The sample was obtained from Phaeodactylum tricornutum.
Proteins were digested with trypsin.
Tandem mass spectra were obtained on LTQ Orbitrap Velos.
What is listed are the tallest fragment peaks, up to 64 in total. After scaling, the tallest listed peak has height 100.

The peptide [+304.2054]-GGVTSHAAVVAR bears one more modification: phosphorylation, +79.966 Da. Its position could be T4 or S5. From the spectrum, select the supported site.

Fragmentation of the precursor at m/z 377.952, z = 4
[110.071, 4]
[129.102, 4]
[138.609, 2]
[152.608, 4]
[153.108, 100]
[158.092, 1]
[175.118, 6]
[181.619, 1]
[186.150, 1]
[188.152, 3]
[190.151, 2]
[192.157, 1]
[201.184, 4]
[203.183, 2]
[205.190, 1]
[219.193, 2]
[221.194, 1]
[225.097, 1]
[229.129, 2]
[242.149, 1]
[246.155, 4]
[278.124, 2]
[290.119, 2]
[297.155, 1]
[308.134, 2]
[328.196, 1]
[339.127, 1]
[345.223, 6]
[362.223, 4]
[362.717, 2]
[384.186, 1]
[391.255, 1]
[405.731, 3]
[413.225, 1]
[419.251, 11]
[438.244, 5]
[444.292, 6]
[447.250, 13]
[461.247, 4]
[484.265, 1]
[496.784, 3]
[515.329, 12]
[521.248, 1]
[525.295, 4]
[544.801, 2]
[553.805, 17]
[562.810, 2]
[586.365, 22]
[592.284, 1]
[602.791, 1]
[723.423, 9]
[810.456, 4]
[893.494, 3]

Ion evidence (y8^2 at 405.731 and y8 at 810.456) fits T4, not S5. Position of the modification: T4. Written out: [+304.2054]-GGVT[+79.9663]SHAAVVAR.

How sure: 0.90
Other possibilities: [+304.2054]-GGVTS[+79.9663]HAAVVAR 0.05
Labelled peaks (first sequence):
y1: 175.118
y2: 246.155
y3: 345.223
y4: 444.292
y5: 515.329
y6: 586.365
y7: 723.423
y8: 810.456
y8^2: 405.731
b2: 419.251
y1-17: 158.092
y2-17: 229.129
y3-17: 328.196
y9-98: 893.494
y9-98^2: 447.250
y10-98^2: 496.784
y11-98^2: 525.295
b6-98^2: 413.225
b8-98^2: 484.265
a2: 391.255
int SH: 225.097
int AAV: 242.149
imm. H: 110.071